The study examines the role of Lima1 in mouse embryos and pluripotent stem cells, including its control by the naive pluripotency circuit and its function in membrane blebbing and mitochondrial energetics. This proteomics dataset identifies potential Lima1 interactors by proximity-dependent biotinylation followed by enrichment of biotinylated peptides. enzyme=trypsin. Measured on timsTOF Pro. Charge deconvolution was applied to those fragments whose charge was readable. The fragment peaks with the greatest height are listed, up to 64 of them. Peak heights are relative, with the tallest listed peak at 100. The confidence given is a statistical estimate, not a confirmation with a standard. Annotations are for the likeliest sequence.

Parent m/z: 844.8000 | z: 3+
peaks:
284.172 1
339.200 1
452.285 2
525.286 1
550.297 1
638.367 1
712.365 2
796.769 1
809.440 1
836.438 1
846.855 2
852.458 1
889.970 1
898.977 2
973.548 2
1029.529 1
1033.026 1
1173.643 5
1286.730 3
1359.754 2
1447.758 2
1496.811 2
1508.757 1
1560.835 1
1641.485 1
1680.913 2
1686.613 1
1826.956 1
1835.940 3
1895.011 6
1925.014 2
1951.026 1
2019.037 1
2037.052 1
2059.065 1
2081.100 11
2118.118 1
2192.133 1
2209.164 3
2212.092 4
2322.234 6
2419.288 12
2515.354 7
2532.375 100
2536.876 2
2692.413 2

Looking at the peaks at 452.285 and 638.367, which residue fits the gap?
gap=186.082; residue=tryptophan (W); residue mass=186.079

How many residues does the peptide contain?
21 residues.

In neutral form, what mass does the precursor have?
Evaluating 3 × (m/z − 1.00728) gives 2531.378 Da.

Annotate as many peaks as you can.
284.172 (y2 +HK); 973.548 (y8); 1359.754 (y11 +LC[+57.0215]L); 1496.811 (y12 +H); 1680.913 (y14 +IA); 1895.011 (y16 +VD); 2081.100 (y17 +W); 2209.164 (y18 +Q); 2322.234 (y19 +L); 2419.288 (y20 +P); 452.285 (b4); 638.367 (b5 +W); 852.458 (b7 +VD); 1173.643 (b10 +IAH); 1286.730 (b11 +L); 2037.052 (b17); 889.970 (y15-17^2); 2192.133 (y18-17); 2019.037 (b17-18); 2118.118 (b18-18); 2532.375 (precursor); 339.200 (int. PLQ); 525.286 (int. PLQW)

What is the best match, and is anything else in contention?
LPLQWVDIAHLC[+57.0215]LYNLSVIHK
Est. probability: 99%
Runners-up: none found

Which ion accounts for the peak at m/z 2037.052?
The m/z 2037.052 peak is b17, meaning the first 17 residues (LPLQWVDIAHLCLYNLS), charge 1+.

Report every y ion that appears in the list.
y2, y8, y11, y12, y14, y16, y17, y18, y19 and y20.

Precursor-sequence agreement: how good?
The m/z calculates to 844.7980, so the error is +2.3 ppm.

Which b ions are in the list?
b4, b5, b7, b10, b11 and b17.